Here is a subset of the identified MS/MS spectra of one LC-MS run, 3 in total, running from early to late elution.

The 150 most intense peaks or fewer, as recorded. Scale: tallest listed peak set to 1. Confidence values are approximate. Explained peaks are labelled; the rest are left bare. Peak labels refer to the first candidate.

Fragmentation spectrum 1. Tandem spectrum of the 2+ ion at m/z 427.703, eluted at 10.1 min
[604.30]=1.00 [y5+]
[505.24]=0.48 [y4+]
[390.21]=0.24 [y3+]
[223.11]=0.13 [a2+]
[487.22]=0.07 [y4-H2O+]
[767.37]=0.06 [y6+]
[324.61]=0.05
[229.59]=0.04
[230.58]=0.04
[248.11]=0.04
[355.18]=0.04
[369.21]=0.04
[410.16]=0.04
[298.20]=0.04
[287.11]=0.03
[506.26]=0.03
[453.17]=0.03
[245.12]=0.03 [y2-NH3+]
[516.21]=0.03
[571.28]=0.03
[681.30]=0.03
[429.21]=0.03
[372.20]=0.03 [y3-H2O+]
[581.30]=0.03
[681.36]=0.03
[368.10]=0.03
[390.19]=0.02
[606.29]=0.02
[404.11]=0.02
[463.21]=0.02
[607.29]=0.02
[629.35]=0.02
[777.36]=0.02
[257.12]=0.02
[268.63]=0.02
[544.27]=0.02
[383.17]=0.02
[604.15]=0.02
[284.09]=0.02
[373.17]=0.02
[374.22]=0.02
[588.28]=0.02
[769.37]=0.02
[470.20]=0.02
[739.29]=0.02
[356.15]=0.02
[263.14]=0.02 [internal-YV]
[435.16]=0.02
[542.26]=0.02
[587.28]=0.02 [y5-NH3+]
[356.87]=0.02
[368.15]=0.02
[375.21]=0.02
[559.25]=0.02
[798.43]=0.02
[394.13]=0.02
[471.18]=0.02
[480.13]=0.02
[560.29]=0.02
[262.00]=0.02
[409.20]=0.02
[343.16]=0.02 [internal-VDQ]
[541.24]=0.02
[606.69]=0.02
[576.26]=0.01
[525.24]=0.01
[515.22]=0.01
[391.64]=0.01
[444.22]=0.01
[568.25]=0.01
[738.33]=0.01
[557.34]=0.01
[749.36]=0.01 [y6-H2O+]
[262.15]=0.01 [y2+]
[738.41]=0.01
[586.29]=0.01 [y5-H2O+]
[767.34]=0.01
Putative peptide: SYVDQSR [98%]
PTMs: none
Explained intensity: 60%
Protein match: Energy-dependent translational throttle protein EttA (ettA, A0A0H3CA59)
Position in protein: 389-395
Protein's organism: Caulobacter vibrioides
Residues the ladder does not order: S6-R7

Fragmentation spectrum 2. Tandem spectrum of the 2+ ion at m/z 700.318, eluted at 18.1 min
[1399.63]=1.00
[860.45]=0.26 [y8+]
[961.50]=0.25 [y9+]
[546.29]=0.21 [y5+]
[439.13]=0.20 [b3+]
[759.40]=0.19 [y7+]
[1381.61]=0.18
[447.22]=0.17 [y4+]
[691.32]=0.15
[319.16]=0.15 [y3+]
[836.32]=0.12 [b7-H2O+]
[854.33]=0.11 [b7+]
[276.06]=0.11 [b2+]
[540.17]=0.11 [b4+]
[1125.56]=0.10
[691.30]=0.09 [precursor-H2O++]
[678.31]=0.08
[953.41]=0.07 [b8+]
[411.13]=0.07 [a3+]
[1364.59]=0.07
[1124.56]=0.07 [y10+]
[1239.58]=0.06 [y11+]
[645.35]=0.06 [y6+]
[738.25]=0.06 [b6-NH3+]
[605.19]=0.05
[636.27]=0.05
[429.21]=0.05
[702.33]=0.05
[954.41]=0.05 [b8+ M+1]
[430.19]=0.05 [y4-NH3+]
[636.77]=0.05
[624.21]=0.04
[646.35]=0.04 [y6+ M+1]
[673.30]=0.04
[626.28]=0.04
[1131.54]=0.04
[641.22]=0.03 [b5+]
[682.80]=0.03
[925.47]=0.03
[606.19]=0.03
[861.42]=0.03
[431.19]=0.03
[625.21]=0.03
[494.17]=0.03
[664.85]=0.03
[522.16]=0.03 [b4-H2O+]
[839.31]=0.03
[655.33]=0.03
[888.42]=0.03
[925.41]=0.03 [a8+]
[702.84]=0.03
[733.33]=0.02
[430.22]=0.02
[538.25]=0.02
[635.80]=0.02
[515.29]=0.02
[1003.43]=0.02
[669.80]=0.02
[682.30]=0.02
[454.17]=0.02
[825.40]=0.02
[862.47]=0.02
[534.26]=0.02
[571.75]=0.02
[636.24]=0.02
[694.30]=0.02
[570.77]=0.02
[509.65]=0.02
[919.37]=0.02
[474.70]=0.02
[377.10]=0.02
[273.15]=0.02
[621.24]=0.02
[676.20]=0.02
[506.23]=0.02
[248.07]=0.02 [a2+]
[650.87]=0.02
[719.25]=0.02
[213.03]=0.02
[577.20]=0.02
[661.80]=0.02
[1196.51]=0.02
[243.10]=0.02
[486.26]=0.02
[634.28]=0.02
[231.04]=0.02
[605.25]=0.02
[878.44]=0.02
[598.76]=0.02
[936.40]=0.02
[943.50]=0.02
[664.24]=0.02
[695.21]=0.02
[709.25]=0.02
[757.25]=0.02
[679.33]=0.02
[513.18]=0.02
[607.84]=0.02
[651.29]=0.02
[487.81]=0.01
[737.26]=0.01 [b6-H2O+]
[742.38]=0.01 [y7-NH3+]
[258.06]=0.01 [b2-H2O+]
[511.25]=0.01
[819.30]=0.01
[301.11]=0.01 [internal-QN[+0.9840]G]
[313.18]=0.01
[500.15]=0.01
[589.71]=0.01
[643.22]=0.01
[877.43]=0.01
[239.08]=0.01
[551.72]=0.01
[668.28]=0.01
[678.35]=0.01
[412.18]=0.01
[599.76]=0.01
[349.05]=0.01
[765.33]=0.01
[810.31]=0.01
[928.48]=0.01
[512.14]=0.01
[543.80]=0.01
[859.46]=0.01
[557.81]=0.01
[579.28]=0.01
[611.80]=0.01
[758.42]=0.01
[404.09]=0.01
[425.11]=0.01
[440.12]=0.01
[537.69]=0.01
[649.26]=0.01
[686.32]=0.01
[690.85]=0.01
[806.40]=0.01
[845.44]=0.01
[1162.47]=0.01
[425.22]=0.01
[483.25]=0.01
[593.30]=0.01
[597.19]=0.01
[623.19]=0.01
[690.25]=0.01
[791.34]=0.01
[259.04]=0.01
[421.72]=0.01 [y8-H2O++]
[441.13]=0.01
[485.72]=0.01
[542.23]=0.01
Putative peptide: C[+57.0215]DYTTNVVQN[+0.9840]GK [85%]; alternatively other [15%]
PTMs: carbamidomethylation on C1 and deamidation on N10
Explained intensity: 41%
Protein match: DUF3617 domain-containing protein (CCNA_00698, A0A0H3C5D3)
Position in protein: 91-102
Protein's organism: Caulobacter vibrioides
Residues the ladder does not order: N10-K12

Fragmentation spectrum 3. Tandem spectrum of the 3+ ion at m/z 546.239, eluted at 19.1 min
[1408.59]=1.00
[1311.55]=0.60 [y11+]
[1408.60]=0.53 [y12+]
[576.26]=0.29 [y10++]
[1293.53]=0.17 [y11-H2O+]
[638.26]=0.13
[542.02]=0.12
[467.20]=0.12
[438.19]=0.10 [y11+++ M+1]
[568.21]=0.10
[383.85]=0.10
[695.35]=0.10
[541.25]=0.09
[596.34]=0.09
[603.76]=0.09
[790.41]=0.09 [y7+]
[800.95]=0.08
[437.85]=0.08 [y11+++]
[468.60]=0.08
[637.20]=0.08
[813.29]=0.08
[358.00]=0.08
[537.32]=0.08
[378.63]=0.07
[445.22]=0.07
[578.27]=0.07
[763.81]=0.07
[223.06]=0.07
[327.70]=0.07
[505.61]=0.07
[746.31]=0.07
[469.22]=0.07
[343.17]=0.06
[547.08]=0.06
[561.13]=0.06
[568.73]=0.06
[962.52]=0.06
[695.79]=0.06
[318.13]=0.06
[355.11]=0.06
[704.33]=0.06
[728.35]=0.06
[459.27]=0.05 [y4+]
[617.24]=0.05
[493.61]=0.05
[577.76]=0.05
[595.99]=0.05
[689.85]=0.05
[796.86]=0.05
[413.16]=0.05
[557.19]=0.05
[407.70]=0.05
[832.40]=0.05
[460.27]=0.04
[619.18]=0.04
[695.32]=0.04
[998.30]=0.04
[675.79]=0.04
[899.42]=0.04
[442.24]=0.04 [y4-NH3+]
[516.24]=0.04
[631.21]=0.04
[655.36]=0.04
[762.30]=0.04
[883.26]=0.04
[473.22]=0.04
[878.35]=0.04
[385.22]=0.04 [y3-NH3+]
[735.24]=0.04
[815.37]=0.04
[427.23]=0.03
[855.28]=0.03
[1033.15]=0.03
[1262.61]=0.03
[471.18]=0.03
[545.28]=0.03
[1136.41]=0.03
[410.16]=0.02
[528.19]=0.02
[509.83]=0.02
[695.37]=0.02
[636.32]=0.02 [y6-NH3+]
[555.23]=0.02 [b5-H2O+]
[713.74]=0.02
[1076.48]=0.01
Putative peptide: LDPC[+57.0215]SNC[+57.0215]HGHGQVR [85%]; alternatively other [15%]
PTMs: carbamidomethylation on C4 and carbamidomethylation on C7
Explained intensity: 28%
Protein match: Chaperone protein DnaJ (dnaJ, P22305)
Position in protein: 198-211
Protein's organism: Caulobacter vibrioides
Residues the ladder does not order: L1-D2, S5-C7, H8-H10, G11-R14

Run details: The material is from Caulobacter vibrioides NA1000. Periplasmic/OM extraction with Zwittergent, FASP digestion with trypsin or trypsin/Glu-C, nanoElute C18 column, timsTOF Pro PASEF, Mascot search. Conditions of this sample: strain: NA1000; medium: PYE. Digestion enzyme: trypsin. Recorded on timsTOF Pro.